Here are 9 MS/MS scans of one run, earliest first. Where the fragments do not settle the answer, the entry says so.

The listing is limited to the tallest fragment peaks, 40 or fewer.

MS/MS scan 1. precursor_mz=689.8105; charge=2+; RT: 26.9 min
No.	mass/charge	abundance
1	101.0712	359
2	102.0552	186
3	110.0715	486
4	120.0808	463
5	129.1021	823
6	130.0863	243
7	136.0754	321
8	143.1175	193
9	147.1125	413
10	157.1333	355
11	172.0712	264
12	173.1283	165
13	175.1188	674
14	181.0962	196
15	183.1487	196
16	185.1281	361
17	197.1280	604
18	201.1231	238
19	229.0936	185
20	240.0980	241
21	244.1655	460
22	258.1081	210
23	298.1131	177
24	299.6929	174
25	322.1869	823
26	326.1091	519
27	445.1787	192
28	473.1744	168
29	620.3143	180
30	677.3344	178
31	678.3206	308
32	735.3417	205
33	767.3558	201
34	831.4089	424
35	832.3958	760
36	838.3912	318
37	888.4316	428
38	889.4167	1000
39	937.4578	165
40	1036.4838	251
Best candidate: GGGGNFGPGPGSN[Deamidated]FR
Probability correct: 90%
Molecular formula: C59H83N19O20 | Explained intensity: 40% | Taxon: Homo sapiens | Observed mass: 1377.606 Da
What each peak is:
- imm. F, 120.0808
- b(3), 172.0712
- y(1), 175.1188
- b(4), 229.0936
- y(2), 322.1869
- b(5)-17, 326.1091
- b(6)-17, 473.1744
- y(6), 678.3206
- y(7), 735.3417
- y(8), 832.3958
- y(9), 889.4167
- y(10), 1036.4838

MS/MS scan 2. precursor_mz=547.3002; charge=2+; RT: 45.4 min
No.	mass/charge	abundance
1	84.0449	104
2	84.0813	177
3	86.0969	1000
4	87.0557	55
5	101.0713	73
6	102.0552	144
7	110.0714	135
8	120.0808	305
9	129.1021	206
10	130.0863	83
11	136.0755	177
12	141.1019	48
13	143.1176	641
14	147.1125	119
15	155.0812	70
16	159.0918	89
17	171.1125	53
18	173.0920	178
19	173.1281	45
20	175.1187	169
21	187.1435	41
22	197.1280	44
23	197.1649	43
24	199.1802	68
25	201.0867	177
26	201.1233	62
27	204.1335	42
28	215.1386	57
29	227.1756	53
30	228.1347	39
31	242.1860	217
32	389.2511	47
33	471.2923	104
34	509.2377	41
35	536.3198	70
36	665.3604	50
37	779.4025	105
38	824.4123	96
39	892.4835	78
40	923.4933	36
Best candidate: [Carbamidomethyl]-IVADFSASVK
Probability correct: 40%
Alternative assignments: another sequence or form (confidence 60%)
Observed mass: 1092.586 Da
What each peak is:
- imm. K-17, 84.0813
- imm. L/I, 86.0969
- imm. F, 120.0808
- y(1)-18, 129.1021
- y(1)-17, 130.0863
- a(1), 143.1176
- y(1), 147.1125
- b(1), 171.1125
- a(2), 242.1860
- y(8), 824.4123
- y(9), 923.4933

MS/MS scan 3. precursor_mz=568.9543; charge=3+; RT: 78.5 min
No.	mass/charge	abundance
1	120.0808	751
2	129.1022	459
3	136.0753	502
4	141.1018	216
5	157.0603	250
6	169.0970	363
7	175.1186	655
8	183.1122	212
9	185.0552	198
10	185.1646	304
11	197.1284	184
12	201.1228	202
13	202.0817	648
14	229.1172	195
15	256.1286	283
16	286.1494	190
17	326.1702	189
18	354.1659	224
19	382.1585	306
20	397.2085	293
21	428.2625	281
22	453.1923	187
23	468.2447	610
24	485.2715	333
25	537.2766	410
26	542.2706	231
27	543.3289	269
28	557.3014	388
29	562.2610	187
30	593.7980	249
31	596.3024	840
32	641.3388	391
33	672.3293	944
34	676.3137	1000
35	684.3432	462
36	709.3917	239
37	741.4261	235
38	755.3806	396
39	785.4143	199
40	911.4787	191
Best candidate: unknown
Observed mass: 1703.841 Da

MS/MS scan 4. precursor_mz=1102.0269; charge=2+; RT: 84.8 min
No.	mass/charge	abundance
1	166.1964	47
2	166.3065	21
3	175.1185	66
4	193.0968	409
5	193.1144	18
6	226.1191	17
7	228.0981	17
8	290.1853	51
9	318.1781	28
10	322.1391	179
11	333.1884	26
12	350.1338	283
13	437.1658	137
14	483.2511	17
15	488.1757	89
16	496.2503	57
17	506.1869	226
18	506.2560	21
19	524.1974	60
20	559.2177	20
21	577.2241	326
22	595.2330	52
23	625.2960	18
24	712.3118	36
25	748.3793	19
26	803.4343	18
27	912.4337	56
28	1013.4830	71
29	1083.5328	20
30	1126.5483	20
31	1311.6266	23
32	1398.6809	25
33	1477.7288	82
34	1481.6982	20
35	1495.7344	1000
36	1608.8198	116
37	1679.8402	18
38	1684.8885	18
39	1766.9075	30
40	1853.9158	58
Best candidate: [Carbamidomethyl]-YESSALPSGQLTSLSEYASR
Probability correct: 70%
Alternative assignments: another sequence or form (confidence 30%)
Observed mass: 2202.039 Da
What each peak is:
- y(1), 175.1185
- a(1), 193.0968
- a(2), 322.1391
- y(3), 333.1884
- b(2), 350.1338
- b(3), 437.1658
- int(PSGQL), 483.2511
- y(4), 496.2503
- b(4)-18, 506.1869
- b(4), 524.1974
- b(5)-18, 577.2241
- b(5), 595.2330
- y(5), 625.2960
- y(14)^2+, 748.3793
- y(8), 912.4337
- y(9), 1013.4830
- y(13), 1398.6809
- y(14)-18, 1477.7288
- y(14), 1495.7344
- y(15), 1608.8198
- y(16), 1679.8402
- y(17), 1766.9075
- y(18), 1853.9158

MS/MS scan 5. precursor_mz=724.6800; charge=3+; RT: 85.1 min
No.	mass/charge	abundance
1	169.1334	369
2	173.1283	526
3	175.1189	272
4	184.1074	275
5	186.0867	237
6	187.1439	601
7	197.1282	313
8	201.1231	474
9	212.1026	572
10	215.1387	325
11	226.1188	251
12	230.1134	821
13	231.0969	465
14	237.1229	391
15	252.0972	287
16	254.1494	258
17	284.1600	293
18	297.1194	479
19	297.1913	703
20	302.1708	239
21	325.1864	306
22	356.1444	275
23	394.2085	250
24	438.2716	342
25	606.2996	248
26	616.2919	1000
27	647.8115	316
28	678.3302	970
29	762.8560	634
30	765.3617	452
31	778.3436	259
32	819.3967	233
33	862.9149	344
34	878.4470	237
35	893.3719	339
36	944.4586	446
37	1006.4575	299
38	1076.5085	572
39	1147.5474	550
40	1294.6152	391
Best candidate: AGTLSITEFADM[Carbamidomethyl]LSGNAGGFR
Probability correct: 25%
Alternative assignments: AGTLSITE[Carbamidomethyl]FADMLSGNAGGFR (confidence 5%); AGTLSITEFAD[Carbamidomethyl]MLSGNAGGFR (confidence 5%); another sequence or form (confidence 65%)
Observed mass: 2171.018 Da
What each peak is for the leading candidate:
- y(1), 175.1189
- int(AGG), 186.0867
- b(3)-18, 212.1026
- b(3), 230.1134
- int(TLS-18), 284.1600
- int(TLS), 302.1708
- b(4)-18, 325.1864
- y(7), 678.3302
- y(8), 765.3617
- y(9), 878.4470

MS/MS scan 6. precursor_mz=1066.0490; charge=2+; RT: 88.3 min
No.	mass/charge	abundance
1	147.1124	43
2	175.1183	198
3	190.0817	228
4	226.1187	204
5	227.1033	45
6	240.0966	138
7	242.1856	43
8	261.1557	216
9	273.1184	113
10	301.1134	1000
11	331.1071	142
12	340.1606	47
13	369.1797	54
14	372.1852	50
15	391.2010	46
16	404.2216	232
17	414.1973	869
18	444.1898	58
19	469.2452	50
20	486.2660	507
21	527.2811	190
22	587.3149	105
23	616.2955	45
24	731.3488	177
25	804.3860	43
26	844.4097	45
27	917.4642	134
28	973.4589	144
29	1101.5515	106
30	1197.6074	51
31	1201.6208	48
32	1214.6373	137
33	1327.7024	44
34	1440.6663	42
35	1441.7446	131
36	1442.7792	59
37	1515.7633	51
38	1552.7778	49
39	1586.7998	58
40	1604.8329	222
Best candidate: [Carbamidomethyl]-DQLIYNLLKEEQTPQNK
Probability correct: 75%
Alternative assignments: another sequence or form (confidence 25%)
Observed mass: 2130.083 Da
What each peak is:
- y(1), 147.1124
- int(PQ), 226.1187
- int(LK), 242.1856
- y(2), 261.1557
- a(2), 273.1184
- b(2), 301.1134
- int(PQN), 340.1606
- y(3)-17, 372.1852
- b(3), 414.1973
- y(4)-17, 469.2452
- y(4), 486.2660
- b(4), 527.2811
- y(5), 587.3149
- b(6), 804.3860
- y(7), 844.4097
- b(7), 917.4642
- y(8), 973.4589
- y(9), 1101.5515
- y(10)-17, 1197.6074
- y(10), 1214.6373
- y(11), 1327.7024
- y(12), 1441.7446
- y(13)-18, 1586.7998
- y(13), 1604.8329

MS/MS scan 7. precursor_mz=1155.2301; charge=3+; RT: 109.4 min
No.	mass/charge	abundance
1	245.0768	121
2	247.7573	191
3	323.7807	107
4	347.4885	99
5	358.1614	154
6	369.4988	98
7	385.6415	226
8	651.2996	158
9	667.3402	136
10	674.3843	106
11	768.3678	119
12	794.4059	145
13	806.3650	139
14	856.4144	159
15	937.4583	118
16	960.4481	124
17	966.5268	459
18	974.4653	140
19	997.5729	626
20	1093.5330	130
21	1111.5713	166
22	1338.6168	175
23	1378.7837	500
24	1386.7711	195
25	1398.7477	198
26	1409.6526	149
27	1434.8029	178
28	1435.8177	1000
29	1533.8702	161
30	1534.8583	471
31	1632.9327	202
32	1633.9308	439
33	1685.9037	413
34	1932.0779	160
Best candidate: VEETQDEDDDELIFVGEISSSKPAISNILNR via the M+1 peak
Probability correct: 60%
Alternative assignments: another sequence or form (confidence 40%)
Observed mass: 3462.668 Da (M+1 peak)
What each peak is:
- b(3), 358.1614
- y(18)^2+, 966.5268
- y(9), 997.5729
- y(13), 1386.7711
- y(16), 1685.9037
- y(18), 1932.0779

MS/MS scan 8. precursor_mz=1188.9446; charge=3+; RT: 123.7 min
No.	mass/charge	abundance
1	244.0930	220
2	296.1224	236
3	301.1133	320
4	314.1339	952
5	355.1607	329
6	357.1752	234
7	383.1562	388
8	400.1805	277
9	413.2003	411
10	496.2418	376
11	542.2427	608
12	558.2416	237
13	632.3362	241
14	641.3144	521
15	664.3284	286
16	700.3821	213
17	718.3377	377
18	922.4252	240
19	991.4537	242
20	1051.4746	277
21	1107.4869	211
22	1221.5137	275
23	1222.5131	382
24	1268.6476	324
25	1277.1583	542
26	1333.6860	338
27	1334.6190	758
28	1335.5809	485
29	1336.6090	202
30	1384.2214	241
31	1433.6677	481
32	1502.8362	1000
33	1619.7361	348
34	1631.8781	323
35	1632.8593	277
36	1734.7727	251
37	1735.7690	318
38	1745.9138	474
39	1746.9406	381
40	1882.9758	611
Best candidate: GSIPTDVEVLPTETEIHNEPFLTLWLTQVER via the M+1 peak
Probability correct: 45%
Alternative assignments: another sequence or form (confidence 55%)
Observed mass: 3563.812 Da (M+1 peak)
What each peak is:
- int(PTD-18), 296.1224
- int(PTD), 314.1339
- int(QVE), 357.1752
- int(PTDV), 413.2003
- int(PTDVE), 542.2427
- int(PTETE), 558.2416
- y(5), 632.3362
- int(PTDVEV), 641.3144
- y(21)-17^2+, 1268.6476
- y(21)^2+, 1277.1583
- y(22)^2+, 1333.6860
- y(12), 1502.8362
- y(13), 1631.8781
- y(14), 1745.9138
- y(15), 1882.9758

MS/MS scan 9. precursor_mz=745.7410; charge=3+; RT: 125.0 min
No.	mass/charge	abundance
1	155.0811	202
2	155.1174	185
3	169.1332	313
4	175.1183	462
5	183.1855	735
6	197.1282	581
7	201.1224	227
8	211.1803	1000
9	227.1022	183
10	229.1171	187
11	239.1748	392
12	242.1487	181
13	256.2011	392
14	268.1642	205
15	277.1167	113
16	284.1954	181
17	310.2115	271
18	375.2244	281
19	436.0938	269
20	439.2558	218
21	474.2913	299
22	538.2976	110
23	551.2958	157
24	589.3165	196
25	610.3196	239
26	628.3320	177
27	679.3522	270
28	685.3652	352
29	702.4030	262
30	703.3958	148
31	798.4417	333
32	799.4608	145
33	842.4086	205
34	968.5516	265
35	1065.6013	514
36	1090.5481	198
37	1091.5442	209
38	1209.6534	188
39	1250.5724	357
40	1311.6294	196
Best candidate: [Carbamidomethyl]-LLNETLGEVGSPGLLFYSLR
Probability correct: 35%
Alternative assignments: another sequence or form (confidence 65%)
Observed mass: 2234.201 Da
What each peak is:
- y(1), 175.1183
- a(2), 256.2011
- int(PGL), 268.1642
- b(2), 284.1954
- y(4), 538.2976
- b(5)-18, 610.3196
- b(5), 628.3320
- y(5), 685.3652
- b(7), 798.4417
- y(8), 968.5516
- y(9), 1065.6013
- y(11), 1209.6534

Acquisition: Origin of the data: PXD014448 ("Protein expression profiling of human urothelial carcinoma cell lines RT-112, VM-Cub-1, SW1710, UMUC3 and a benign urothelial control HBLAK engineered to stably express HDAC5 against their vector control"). The origin of the sample is Homo sapiens. Recorded for this sample: strain: UM-UC-3; material: cultured cells; genotype: empty vector control; health: urothelial carcinoma; medium: DMEM GlutaMAX with 10% fetal calf serum. The digest was prepared with trypsin. The instrument was Q Exactive, and the fragmentation method was HCD.